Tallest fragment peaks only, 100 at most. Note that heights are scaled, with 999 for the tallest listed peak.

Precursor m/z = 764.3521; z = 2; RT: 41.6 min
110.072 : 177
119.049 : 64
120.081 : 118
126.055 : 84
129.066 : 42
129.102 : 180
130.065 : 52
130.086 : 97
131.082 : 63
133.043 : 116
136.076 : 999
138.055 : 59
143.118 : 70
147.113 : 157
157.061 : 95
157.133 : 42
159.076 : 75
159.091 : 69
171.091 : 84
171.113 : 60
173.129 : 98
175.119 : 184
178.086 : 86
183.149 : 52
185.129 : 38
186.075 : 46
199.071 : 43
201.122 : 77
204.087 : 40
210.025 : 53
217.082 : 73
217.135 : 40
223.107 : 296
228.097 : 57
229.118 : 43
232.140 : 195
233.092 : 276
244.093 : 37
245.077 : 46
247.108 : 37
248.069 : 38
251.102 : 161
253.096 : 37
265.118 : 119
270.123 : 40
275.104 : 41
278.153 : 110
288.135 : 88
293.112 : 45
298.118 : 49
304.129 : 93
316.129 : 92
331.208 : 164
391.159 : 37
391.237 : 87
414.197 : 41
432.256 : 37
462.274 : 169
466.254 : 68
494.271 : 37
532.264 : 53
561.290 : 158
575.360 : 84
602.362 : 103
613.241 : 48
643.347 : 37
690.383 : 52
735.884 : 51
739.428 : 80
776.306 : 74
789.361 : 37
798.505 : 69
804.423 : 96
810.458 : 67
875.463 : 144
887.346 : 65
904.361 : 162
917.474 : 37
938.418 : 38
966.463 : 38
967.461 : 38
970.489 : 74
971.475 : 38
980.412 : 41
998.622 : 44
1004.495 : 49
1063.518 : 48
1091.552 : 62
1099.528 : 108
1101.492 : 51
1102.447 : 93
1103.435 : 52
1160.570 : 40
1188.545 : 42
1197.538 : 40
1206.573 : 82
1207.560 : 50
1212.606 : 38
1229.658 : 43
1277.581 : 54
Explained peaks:
| m/z | ion |
|---|---|
| 147.113 | y1 +K |
| 278.153 | y2 +M |
| 391.237 | y3 +L |
| 462.274 | y4 +A |
| 575.360 | y5 +I |
| 690.383 | y6 +D |
| 804.423 | y7 +N |
| 875.463 | y8 +A |
| 1206.573 | y11 +S[Formyl]SE |
| 251.102 | b2 +YS |
| 129.102 | y1-H2O |
| 130.086 | y1-NH3 |
| 1188.545 | y11-H2O |
| 233.092 | b2-H2O |
| 304.129 | b3-H2O |
| 223.107 | a2 |
| 414.197 | int. ANDI |
| 136.076 | imm(Y) |
Interpretation: YSAS[Formyl]SEANDIALMK
Estimated confidence: low, 50%
Lower-ranked matches: YSASS[Formyl]EANDIALMK [low, 40%]
Neutral mass: 1526.690 Da

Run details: Sample organism: Ovis aries. The sample: strain: hair sheep. The protease here was trypsin. Spectra from Q Exactive Plus.